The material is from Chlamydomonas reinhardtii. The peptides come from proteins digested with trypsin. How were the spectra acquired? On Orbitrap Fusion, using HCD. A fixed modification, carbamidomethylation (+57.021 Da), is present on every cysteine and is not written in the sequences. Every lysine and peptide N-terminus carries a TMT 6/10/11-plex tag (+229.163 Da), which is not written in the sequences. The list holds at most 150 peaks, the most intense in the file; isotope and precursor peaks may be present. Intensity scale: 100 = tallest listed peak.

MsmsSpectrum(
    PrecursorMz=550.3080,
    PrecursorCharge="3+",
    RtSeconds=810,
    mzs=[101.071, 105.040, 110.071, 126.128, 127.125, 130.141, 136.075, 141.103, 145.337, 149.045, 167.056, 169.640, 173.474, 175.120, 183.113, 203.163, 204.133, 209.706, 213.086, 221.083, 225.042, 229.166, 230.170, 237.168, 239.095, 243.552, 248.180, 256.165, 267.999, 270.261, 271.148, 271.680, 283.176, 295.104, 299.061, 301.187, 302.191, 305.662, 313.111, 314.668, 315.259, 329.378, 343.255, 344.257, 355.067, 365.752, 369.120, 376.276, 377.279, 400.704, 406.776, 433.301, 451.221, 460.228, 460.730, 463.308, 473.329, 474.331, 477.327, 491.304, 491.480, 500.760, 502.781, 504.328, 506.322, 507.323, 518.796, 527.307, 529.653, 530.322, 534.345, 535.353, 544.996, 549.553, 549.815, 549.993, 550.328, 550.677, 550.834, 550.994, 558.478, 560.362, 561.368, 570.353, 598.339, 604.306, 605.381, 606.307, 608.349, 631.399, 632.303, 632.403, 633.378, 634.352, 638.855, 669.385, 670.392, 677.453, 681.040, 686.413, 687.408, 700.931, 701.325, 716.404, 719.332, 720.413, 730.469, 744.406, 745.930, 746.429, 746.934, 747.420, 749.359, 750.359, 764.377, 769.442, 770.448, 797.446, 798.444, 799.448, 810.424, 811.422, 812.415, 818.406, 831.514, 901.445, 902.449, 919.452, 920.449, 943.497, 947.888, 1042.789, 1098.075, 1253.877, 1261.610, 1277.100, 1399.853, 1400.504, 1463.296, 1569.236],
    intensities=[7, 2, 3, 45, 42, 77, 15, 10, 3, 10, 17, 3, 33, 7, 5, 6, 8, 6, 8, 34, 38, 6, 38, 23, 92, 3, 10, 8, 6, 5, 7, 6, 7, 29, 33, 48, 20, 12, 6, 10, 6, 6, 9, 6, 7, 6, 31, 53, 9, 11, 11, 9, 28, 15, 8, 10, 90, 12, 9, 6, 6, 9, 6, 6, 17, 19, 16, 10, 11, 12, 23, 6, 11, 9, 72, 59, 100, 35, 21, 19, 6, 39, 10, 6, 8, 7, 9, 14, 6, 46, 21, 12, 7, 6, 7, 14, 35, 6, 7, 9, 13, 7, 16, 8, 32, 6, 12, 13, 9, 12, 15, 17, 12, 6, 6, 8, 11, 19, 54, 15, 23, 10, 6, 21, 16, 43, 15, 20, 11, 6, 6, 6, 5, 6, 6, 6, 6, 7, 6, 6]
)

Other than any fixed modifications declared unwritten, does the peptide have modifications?
No.

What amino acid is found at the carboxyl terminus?
K, that is, lysine.

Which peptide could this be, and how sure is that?
NAGCSVTVASPK
Estimated confidence: 99%

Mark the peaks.
126.128 [tag reporter]; 127.125 [tag reporter]; 130.141 [tag reporter]; 230.170 [cleaved tag]; 237.168 [y2^2]; 271.680 [y3-18^2]; 376.276 [y1]; 377.279 [y1 iso1]; 473.329 [y2]; 474.331 [y2 iso1]; 560.362 [y3]; 561.368 [y3 iso1]; 604.306 [a4]; 631.399 [y4]; 632.303 [b4]; 632.403 [y4 iso1]; 701.325 [b5-18]; 719.332 [b5]; 730.469 [y5]; 818.406 [b6]; 831.514 [y6]; 901.445 [b7-18]; 902.449 [b7-18 iso1]; 919.452 [b7]; 920.449 [b7 iso1]

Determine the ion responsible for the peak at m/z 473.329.
Peak at m/z 473.329, assigned y2: the last 2 residues (PK), charge 1+.

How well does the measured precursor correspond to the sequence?
Calculated m/z: 550.3079; error: +0.1 ppm.

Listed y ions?
y1, y2, y3, y4, y5 and y6.

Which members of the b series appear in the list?
b4, b5, b6 and b7.